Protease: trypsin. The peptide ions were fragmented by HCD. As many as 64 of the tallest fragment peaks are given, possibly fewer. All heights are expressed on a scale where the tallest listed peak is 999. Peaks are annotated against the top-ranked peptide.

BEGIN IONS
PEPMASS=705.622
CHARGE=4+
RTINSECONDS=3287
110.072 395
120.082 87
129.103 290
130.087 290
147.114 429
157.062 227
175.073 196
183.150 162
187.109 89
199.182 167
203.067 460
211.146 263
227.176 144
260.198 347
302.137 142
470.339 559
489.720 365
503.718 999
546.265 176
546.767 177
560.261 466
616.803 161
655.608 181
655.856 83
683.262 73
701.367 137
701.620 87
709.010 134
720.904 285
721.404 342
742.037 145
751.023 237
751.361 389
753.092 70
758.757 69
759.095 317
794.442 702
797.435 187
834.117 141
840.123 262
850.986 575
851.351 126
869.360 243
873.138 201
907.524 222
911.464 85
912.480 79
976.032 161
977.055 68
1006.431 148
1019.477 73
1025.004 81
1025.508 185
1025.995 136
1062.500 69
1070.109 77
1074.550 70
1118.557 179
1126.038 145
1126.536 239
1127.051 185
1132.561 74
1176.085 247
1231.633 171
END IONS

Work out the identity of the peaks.
147.114  y1
260.198  y2
470.339  y4
720.904  y12++
794.442  y13++
850.986  y14++
907.524  y15++
758.757  y19+++
840.123  y21+++
873.138  y22+++
203.067  b2
302.137  b3
683.262  b6
869.360  b8
1006.431  b9
503.718  b9++
560.261  b10++
616.803  b11++
1126.038  b19++
751.023  b19+++
129.103  y1-H2O
130.087  y1-NH3
851.351  b8-H2O
175.073  a2
701.367  parent-NH3++++
183.150  internal-PL-CO
187.109  internal-SV
199.182  internal-LL-CO
211.146  internal-PL
227.176  internal-LL
110.072  imm. H
120.082  imm. F
701.620  parent-NH3++++ 13C
721.404  y12++ 13C
751.361  b19+++ 13C
1126.536  b19++ 13C

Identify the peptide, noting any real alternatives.
SDVEDHSVHLLFSANRWEQVPLIK
Chance of being right: 0.99
Lower-ranked matches: none close

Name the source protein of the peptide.
Thymidylate kinase (DTYMK, P23919), residues 61 to 84.

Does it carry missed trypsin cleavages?
1 found, after R16.

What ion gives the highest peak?
m/z 503.718, ion b9++, the first 9 residues (SDVEDHSVH), charge 2+.